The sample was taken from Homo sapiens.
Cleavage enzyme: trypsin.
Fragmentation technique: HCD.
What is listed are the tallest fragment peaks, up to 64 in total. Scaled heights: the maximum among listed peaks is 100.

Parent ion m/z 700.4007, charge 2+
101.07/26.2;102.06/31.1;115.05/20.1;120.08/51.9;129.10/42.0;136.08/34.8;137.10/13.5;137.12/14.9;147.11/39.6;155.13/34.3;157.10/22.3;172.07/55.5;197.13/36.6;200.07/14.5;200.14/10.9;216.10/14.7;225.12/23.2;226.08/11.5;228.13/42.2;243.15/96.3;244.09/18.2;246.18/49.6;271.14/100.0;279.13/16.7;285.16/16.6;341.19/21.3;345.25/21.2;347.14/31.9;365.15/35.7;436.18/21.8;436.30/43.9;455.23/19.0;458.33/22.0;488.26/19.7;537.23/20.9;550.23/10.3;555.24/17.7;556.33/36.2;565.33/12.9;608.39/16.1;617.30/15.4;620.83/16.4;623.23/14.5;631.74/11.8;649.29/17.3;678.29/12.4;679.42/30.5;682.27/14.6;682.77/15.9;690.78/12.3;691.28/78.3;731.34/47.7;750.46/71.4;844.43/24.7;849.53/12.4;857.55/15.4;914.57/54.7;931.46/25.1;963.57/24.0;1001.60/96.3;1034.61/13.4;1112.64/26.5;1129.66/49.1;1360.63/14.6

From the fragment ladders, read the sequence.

A precursor at m/z 700.4007 with charge 2+ means a neutral mass of 1398.787 Da.

The y-ion series, read from the C-terminus, with a start of 19.018 (water plus a proton):
y1 147.11: +128.09 = K
y2 246.18: +99.07 = V
y3 345.25: +99.07 = V
y4 458.33: +113.08 = L/I
y ion 857.55: +399.22 = a gap, left open
y ion 914.57: +57.02 = G
y ion 1001.60: +87.03 = S
y ion 1129.66: +128.06 = Q
From the last y ion up to MH+: 270.13 = a gap consistent with N + R

The b-ion series, read from the N-terminus, with a start of 1.007 (one proton):
b ion 115.05: +114.04 = a mass that would fit N, or G + G
b ion 172.07: +57.02 = G
b ion 271.14: +99.07 = V

These steps get as far as {114.04}GVQSG{399.22}LVVK, leaving the gaps open. Mass does not tell L from I, so L stands for either.

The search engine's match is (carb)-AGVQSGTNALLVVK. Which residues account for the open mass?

114.04 = (carb)-A (calculated 114.043)
399.22 = TNAL (calculated 399.212)
Calculated mass 1398.783 Da; observed 1398.787 Da.

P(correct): 0.99
Peak identities: {"immonium Q": 101.07, "b1": 115.05, "y1-H2O": 129.10, "y1": 147.11, "b2": 172.07, "a3": 243.15, "y2": 246.18, "b3": 271.14, "int(GVQ)": 285.16, "y3": 345.25, "y4": 458.33, "y11-H2O(2+)": 556.33, "y11(2+)": 565.33, "y8": 857.55, "y9": 914.57, "y10": 1001.60, "y11-NH3": 1112.64, "y11": 1129.66}